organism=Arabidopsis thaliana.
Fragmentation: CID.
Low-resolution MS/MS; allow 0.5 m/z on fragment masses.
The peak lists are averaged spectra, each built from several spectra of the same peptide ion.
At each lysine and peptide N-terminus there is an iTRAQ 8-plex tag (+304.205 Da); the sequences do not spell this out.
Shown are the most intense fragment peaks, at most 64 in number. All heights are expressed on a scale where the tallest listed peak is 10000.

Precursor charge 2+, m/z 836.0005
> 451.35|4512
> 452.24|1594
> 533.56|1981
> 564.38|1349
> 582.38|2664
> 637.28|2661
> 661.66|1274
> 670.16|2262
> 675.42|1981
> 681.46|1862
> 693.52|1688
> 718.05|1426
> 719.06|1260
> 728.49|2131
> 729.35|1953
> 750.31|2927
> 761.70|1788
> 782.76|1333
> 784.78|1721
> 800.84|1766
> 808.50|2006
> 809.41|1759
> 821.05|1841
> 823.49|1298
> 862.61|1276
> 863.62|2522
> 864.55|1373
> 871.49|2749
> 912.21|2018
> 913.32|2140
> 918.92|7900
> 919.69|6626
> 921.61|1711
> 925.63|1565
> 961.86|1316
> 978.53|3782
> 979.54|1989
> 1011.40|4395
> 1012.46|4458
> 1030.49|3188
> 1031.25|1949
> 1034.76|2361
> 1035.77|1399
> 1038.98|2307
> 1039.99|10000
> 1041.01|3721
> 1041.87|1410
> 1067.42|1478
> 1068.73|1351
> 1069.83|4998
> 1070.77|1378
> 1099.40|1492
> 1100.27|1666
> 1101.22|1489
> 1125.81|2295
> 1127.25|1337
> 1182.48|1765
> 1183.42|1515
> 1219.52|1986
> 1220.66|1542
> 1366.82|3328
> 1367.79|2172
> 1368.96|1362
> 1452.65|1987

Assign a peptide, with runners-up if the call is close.
FNAILDELK
Confidence in the match: 0.99

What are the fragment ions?
mz,ion
451.35,y1
978.53,b6
750.31,b4
637.28,b3
863.62,b5
1034.76,y6
808.50,y4
979.54,b6+i
675.42,y3-H2O
921.61,y5
693.52,y3
1035.77,y6+i
864.55,b5+i
564.38,y2

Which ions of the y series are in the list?
y1, y2, y3, y4, y5 and y6.